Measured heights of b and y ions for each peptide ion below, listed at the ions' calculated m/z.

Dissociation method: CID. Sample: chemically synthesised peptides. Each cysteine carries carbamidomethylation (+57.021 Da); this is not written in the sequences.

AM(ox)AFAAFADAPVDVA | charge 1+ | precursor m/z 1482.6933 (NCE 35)
1393.6456, int 999 b14+
983.4291, int 755 b10+
912.3920, int 283 b9+
797.3651, int 217 b8+
1294.5773, int 209 b13+
1179.5503, int 131 b12+
726.3279, int 107 b7+
904.4411, int 81 y9+
579.2595, int 78 b6+
975.4782, int 49 y10+
571.3086, int 35 y6+
500.2715, int 33 y5+
1193.5837, int 31 y12+
757.3727, int 30 y8+
508.2224, int 28 b5+
1080.4819, int 26 b11+
1264.6208, int 21 y13+
1046.5153, int 19 y11+
1411.6562, int 12 y14+
437.1853, int 9 b4+
686.3356, int 6 y7+

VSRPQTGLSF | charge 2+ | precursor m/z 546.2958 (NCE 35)
463.7563, int 999 b9++
839.4734, int 983 b8+
253.1183, int 570 y2+
343.2088, int 269 b3+
749.3828, int 262 y7+
926.5054, int 250 b9+
420.2403, int 167 b8++
568.3202, int 147 b5+
524.2715, int 131 y5+
166.0863, int 121 y1+
669.3679, int 114 b6+
726.3893, int 71 b7+
905.4839, int 48 y8+
423.2238, int 31 y4+
366.2024, int 22 y3+
992.5160, int 18 y9+
187.1077, int 18 b2+
496.7616, int 16 y9++
453.2456, int 13 y8++
440.2616, int 11 b4+
363.6983, int 8 b7++
652.3301, int 5 y6+
335.1876, int 1 b6++

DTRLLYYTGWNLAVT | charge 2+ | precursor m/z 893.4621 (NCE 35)
833.9330, int 999 b14++
784.3988, int 389 b13++
762.4145, int 154 b6+
861.4465, int 129 y8+
925.4778, int 110 b7+
599.3511, int 77 b5+
1026.5255, int 75 b8+
1024.5098, int 63 y9+
1269.6262, int 63 b10+
1567.7904, int 57 b13+
1187.5731, int 55 y10+
1496.7533, int 55 b12+
785.4248, int 53 y13++
748.8802, int 52 b12++
703.3774, int 39 y6+
760.3988, int 33 y7+
692.3383, int 28 b11++
835.9487, int 27 y14++
1383.6692, int 20 b11+
1083.5470, int 15 b9+
373.1830, int 15 b3+
517.2980, int 13 y5+
542.2771, int 12 b9++
1300.6572, int 10 y11+
486.2671, int 10 b4+
403.2551, int 7 y4+
1569.8424, int 6 y13+
290.1711, int 5 y3+
1413.7413, int 5 y12+
635.3168, int 5 b10++
463.2425, int 1 b7++